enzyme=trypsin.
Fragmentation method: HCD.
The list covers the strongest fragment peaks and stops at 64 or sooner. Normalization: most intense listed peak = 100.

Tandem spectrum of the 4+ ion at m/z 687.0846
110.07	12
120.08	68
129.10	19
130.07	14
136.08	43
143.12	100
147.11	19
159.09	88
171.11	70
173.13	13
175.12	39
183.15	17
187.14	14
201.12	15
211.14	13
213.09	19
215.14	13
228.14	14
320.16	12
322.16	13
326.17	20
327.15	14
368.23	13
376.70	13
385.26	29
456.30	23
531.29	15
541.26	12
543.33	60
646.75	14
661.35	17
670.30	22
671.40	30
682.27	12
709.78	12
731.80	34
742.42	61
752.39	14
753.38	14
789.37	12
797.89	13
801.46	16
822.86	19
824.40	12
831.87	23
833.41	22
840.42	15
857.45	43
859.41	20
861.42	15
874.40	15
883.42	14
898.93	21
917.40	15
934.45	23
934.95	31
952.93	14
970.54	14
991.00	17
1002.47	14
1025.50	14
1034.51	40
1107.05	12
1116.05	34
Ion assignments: immonium Y (136.08); a2 (143.12); immonium W (159.09); b2 (171.11); SL-CO internal (173.13); y1 (175.12); PL-CO internal (183.15); SL internal (201.12); PL internal (211.14); b3 (228.14); y3-NH3 (368.23); y3 (385.26); y4 (456.30); y5 (543.33); y7 (742.42); y15^2 (797.89); y16^2 (833.41); y8 (857.45); y17^2 (898.93); y18^2 (934.45); y18^2 isotope (934.95); y9 (970.54); y19^2 (991.00); y20-H2O^2 (1025.50); y20^2 (1034.51); y21-H2O^2 (1107.05); y21^2 (1116.05)
Putative peptide: VAGTWYSLAMAASDISLLDAQSAPLR plus a calcium ion in place of two protons (+37.947 Da), site not determined - 90%
Neutral mass: 2744.309 Da